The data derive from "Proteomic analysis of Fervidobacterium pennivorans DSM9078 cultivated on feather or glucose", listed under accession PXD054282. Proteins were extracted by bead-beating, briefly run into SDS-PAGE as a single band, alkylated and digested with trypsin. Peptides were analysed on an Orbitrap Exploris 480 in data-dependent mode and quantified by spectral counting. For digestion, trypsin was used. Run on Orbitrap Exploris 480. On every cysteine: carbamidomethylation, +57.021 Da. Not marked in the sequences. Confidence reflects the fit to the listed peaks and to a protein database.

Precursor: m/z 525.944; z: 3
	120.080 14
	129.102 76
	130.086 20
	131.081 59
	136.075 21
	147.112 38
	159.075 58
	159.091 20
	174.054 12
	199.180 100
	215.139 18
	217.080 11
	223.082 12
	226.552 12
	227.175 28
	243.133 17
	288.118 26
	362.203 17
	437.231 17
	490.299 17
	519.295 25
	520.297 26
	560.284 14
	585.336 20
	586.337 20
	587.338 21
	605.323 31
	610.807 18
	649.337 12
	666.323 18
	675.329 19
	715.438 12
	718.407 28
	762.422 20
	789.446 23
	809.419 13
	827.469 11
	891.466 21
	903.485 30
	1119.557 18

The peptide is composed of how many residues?
15 residues in total.

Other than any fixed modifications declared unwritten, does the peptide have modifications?
No, none.

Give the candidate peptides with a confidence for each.
- LLETSENAIDKSGAK (confidence 99%)

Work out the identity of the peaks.
199.180	a2
129.102	y1-H2O
147.112	y1
605.323	y6
903.485	y9
718.407	y7
227.175	b2
789.446	y8
130.086	y1-NH3
675.329	y13 2+
1119.557	y11
610.807	y12 2+
215.139	internal LE-CO
666.323	y13-H2O 2+
490.299	y5
362.203	y4
243.133	internal LE
560.284	y11 2+
217.080	internal SE

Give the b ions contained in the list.
b2.

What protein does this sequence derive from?
Transcriptional regulator/sugar kinase (Ferpe_0410, H9UAK7), residues 256 to 270.